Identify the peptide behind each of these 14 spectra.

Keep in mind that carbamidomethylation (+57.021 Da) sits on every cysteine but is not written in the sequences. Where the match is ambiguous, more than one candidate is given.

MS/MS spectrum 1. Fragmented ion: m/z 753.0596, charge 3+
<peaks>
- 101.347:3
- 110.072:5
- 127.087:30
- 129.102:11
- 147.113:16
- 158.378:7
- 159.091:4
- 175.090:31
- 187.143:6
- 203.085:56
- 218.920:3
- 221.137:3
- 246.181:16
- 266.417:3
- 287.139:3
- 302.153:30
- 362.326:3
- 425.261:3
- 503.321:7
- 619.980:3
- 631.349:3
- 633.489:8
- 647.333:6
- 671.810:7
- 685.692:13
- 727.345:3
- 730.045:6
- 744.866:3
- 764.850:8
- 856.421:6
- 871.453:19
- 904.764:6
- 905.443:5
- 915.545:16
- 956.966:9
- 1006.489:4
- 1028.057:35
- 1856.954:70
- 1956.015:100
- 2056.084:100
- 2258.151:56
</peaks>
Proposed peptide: AMVVDQFREHEGEIITGVVK
Estimated probability: 99%
Monoisotopic mass: 2256.1573 Da
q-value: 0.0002
Annotation: 110.07: immonium H | 129.10: y1-H2O | 147.11: y1 | 175.09: a2 | 203.09: b2 | 246.18: y2 | 302.15: b3 | 503.32: y5 | 647.33: y12-NH3++ | 671.81: b11++ | 764.85: b13++ | 871.45: y15++ | 915.55: y9 | 956.97: b17++ | 1006.49: b18++ | 1028.06: y18++ | 1856.95: y16 | 1956.02: y17

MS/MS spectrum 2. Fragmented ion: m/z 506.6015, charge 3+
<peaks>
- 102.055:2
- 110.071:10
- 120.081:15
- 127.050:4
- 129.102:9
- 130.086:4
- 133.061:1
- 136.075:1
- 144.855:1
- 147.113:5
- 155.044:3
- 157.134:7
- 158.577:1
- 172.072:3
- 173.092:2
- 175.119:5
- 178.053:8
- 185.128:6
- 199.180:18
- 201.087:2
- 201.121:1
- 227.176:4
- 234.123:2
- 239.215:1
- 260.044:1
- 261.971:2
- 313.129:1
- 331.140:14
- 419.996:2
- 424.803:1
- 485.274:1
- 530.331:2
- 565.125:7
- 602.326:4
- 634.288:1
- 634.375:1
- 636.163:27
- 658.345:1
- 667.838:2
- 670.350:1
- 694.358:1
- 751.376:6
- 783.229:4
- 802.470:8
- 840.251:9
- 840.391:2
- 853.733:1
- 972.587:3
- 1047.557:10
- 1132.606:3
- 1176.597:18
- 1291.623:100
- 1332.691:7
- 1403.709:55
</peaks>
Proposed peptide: LLDEAERLGSTSAR
Estimated probability: 90%
Monoisotopic mass: 1516.7845 Da
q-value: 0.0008
Annotation: 102.06: immonium E | 175.12: y1 | 199.18: a2 | 227.18: b2 | 1047.56: y10 | 1176.60: y11 | 1291.62: y12

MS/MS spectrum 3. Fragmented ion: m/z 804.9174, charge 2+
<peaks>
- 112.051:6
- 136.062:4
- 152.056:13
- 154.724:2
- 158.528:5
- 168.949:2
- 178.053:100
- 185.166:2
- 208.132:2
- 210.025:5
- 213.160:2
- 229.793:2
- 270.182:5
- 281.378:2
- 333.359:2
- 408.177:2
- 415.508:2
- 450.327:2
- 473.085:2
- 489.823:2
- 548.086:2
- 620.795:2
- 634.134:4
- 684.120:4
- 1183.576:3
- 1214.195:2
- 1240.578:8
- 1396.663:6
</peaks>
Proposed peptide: VIGVGGGGGNAVEHMVR
Estimated probability: 90%
Monoisotopic mass: 1607.8202 Da
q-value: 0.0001
Annotation: 185.17: a2 | 213.16: b2 | 270.18: b3 | 620.80: y13++ | 1183.58: y12 | 1240.58: y13 | 1396.66: y15

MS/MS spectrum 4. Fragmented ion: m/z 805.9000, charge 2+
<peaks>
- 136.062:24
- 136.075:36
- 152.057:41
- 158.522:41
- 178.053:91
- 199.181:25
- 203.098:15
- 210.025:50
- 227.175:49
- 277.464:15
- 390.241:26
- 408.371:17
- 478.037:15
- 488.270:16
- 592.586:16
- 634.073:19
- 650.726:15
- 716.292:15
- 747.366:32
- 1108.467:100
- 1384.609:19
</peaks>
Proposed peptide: ILYISCNPETLCK
Estimated probability: 90%
Monoisotopic mass: 1609.7844 Da
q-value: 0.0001
Annotation: 136.08: immonium Y | 199.18: a2 | 227.18: b2 | 390.24: b3 | 747.37: y6 | 1108.47: y9 | 1384.61: y11

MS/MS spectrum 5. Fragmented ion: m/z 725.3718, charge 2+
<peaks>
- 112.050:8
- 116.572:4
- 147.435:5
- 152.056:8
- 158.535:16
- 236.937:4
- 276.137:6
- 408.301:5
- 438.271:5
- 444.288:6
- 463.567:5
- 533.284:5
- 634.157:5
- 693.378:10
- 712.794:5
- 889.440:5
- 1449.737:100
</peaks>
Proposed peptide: M(+15.99)KSVVNDTDGIVR
Estimated probability: 90%
Monoisotopic mass: 1448.7293 Da
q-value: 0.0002
Annotation: 276.14: b2 | 444.29: y4 | 693.38: parent-CH4SO++ | 889.44: y8 | 1449.74: parent

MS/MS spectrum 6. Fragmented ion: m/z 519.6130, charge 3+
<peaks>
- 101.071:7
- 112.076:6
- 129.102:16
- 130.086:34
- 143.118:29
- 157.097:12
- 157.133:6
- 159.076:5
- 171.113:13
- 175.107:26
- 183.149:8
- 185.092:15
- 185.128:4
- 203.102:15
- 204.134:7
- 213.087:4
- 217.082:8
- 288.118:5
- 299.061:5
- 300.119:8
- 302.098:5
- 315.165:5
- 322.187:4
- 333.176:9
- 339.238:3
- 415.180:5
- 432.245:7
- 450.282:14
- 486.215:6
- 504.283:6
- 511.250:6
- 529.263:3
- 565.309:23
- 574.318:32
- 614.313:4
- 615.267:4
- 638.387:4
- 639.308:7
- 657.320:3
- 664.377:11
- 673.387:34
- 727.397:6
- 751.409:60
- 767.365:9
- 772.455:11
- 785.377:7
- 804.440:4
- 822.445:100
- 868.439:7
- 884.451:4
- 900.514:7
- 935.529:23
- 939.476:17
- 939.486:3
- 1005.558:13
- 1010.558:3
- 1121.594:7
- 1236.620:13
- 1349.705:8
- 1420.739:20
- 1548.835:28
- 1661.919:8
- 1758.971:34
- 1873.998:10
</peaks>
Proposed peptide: GLTDAAQQVVAAVEGK
Estimated probability: 99%
Monoisotopic mass: 1555.8206 Da
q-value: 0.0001
Annotation: 101.07: immonium Q | 129.10: y1-H2O | 130.09: y1-NH3 | 143.12: a2 | 171.11: b2 | 204.13: y2 | 288.12: internal TDA | 315.17: y3-H2O | 333.18: y3 | 432.25: y4 | 511.25: b6-H2O | 529.26: b6 | 574.32: y6 | 639.31: b7-H2O | 657.32: b7 | 673.39: y7 | 767.37: b8-H2O | 772.46: y8 | 785.38: b8 | 884.45: b9 | 900.51: y9 | 1010.56: y10-H2O

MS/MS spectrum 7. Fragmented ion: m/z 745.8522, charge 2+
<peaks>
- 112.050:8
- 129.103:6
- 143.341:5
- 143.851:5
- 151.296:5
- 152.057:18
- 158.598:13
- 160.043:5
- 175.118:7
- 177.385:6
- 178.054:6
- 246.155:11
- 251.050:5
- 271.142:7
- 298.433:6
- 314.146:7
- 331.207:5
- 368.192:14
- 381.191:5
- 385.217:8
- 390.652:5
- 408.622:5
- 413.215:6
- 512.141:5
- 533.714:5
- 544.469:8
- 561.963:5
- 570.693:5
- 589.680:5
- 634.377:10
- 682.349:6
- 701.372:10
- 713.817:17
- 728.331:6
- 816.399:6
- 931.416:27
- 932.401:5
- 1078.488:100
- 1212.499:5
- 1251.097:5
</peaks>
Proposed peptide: AANGVFDDANVQNR
Estimated probability: 90%
Monoisotopic mass: 1489.6910 Da
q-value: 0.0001
Annotation: 175.12: y1 | 271.14: internal NGV | 314.15: b4 | 385.22: a5 | 413.22: b5 | 701.37: y6 | 816.40: y7 | 931.42: y8 | 1078.49: y9

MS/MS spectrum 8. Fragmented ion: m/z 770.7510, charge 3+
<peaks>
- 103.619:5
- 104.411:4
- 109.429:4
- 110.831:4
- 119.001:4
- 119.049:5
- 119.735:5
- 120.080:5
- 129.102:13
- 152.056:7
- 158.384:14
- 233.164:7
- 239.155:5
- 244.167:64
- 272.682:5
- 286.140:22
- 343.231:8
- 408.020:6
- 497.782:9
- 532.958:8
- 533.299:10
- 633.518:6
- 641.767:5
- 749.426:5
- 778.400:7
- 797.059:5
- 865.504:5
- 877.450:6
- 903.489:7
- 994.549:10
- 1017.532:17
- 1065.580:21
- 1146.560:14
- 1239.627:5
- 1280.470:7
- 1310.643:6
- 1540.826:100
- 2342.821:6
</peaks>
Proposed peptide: ADVLAKPAVEAVENGDIQFVPK
Estimated probability: 90%
Monoisotopic mass: 2309.2267 Da
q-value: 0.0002
Annotation: 120.08: immonium F | 129.10: y1-H2O | 244.17: y2 | 286.14: b3 | 343.23: y3 | 497.78: b10++ | 533.30: b11++ | 749.43: b8-NH3 | 865.50: b9 | 903.49: y8 | 994.55: b10 | 1017.53: y9 | 1065.58: b11 | 1146.56: y10

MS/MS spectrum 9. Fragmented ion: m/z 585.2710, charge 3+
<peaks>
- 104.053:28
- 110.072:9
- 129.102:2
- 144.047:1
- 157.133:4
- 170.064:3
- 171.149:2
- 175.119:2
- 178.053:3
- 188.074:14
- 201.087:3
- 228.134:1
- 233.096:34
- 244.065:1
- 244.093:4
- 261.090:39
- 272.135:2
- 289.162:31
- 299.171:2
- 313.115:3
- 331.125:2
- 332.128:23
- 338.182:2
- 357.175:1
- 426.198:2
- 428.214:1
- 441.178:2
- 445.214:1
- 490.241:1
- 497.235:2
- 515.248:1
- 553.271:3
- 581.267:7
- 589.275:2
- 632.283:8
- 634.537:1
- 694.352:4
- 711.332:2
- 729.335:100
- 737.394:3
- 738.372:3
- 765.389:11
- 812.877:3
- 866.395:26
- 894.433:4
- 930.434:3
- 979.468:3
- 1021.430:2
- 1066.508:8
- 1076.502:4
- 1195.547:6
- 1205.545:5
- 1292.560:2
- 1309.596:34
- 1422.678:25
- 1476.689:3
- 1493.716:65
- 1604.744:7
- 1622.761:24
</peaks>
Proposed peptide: MEAINESLHPPMDNR
Estimated probability: 99%
Monoisotopic mass: 1752.7923 Da
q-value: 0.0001
Annotation: 104.05: immonium M | 110.07: immonium H | 175.12: y1 | 201.09: internal EA | 228.13: internal IN | 233.10: a2 | 244.09: internal NE | 261.09: b2 | 272.14: y2-NH3 | 289.16: y2 | 299.17: internal AIN | 313.12: internal NES-H2O | 331.13: internal NES | 332.13: b3 | 338.18: internal SLH | 357.18: internal INE | 428.21: internal EAIN | 441.18: internal PPMD | 445.21: b4 | 490.24: y8++ | 589.28: y10-H2O++ | 632.28: y5 | 729.34: y6 | 866.40: y7 | 1066.51: y9 | 1195.55: y10 | 1292.56: y11-NH3 | 1309.60: y11 | 1422.68: y12 | 1476.69: y13-NH3 | 1493.72: y13 | 1604.74: y14-H2O | 1622.76: y14

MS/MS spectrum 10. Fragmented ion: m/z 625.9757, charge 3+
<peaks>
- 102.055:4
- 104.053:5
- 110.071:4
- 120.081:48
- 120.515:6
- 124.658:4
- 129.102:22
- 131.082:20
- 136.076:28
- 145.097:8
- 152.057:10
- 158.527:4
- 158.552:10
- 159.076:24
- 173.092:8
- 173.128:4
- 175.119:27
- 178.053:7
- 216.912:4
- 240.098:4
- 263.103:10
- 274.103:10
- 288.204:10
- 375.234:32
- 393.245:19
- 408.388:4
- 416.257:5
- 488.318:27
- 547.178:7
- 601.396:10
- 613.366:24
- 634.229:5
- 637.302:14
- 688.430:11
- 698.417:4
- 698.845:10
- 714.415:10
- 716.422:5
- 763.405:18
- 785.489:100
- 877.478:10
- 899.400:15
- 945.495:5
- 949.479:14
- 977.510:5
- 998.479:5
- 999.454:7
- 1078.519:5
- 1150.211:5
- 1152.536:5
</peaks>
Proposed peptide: SADASLADMNDPSLITVR
Estimated probability: 90%
Monoisotopic mass: 1874.9044 Da
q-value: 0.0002
Annotation: 104.05: immonium M | 131.08: a2 | 159.08: b2 | 175.12: y1 | 274.10: b3 | 375.23: y3 | 393.25: y7++ | 488.32: y4 | 601.40: y5 | 688.43: y6 | 785.49: y7

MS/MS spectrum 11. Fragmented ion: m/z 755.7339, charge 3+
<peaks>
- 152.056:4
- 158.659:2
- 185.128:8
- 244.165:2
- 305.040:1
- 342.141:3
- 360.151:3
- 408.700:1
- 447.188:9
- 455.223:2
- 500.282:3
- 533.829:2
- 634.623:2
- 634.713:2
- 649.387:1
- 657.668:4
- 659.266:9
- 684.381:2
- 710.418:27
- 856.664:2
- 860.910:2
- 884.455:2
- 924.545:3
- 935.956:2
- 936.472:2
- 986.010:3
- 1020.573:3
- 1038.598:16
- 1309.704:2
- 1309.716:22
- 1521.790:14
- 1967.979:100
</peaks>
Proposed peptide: IAIPGYEPDPSIKAEPIQNGR
Estimated probability: 90%
Monoisotopic mass: 2264.1801 Da
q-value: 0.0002
Annotation: 185.13: b2 | 447.19: internal PGYE | 659.27: internal PGYEPD | 684.38: y6 | 884.46: y8 | 935.96: y17++ | 1309.72: y12 | 1521.79: y14 | 1967.98: y18

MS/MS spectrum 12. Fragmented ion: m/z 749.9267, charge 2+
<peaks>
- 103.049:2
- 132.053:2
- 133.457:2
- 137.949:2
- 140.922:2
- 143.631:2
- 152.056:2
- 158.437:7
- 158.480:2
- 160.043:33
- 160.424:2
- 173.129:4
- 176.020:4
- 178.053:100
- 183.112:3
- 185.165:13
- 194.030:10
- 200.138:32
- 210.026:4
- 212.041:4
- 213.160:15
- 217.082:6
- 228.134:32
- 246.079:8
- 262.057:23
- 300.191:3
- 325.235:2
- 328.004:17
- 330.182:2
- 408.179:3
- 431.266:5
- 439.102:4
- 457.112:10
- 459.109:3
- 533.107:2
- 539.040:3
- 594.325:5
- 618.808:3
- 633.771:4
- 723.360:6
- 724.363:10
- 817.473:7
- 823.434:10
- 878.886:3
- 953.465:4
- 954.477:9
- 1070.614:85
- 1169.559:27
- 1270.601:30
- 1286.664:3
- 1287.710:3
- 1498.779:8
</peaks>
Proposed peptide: LVSEPGVGTIATGVAK
Estimated probability: 90%
Monoisotopic mass: 1497.8403 Da
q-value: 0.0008
Annotation: 185.17: a2 | 200.14: y2-H2O | 213.16: b2 | 228.13: internal GVA | 300.19: b3 | 817.47: y9 | 1070.61: y12

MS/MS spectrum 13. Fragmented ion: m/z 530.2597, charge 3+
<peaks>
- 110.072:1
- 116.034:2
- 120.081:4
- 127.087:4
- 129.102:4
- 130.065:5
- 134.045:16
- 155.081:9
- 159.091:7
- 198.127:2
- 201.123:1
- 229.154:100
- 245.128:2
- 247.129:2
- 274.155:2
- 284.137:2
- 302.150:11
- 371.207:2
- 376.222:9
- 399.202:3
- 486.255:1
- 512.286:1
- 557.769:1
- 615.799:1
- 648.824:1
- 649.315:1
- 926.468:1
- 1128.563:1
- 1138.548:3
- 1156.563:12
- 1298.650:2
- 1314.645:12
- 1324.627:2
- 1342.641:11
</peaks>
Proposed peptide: IDKEGVFHTEWLD
Estimated probability: 90%
Monoisotopic mass: 1587.7569 Da
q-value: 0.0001
Annotation: 110.07: immonium H | 116.03: y1-H2O | 120.08: immonium F | 134.05: y1 | 159.09: immonium W | 201.12: a2 | 247.13: y2 | 486.26: b4 | 926.47: b8 | 1128.56: a10 | 1138.55: b10-H2O | 1156.56: b10 | 1314.65: a11 | 1324.63: b11-H2O | 1342.64: b11

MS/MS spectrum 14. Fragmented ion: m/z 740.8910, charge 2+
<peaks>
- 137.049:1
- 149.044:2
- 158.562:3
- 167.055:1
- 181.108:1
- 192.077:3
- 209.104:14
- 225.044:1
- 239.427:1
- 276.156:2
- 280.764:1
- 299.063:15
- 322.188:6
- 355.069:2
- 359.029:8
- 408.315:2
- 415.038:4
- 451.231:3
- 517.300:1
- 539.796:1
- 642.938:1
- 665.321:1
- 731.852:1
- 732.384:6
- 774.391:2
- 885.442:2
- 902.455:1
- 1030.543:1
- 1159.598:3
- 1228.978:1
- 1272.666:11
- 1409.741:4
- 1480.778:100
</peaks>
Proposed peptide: AHIEKQAGELQEK
Estimated probability: 99%
Monoisotopic mass: 1479.7682 Da
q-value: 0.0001
Annotation: 181.11: a2 | 209.10: b2 | 276.16: y2 | 322.19: b3 | 451.23: b4 | 517.30: y4 | 732.38: parent-NH3++ | 902.46: y8 | 1159.60: y10 | 1409.74: y12 | 1480.78: parent

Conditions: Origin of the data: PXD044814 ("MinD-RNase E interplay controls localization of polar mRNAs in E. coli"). The biological source of the sample is Escherichia coli. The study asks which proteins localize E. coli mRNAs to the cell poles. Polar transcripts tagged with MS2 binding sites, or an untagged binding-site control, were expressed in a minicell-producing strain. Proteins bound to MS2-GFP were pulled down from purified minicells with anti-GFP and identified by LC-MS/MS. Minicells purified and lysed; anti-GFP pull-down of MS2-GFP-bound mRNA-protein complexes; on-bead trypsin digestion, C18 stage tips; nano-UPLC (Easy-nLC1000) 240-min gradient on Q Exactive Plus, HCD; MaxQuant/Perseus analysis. Cleavage enzyme: trypsin. Instrument = Q Exactive Plus. Multiply charged fragments may be listed at their singly charged m/z, since the data were charge-deconvoluted.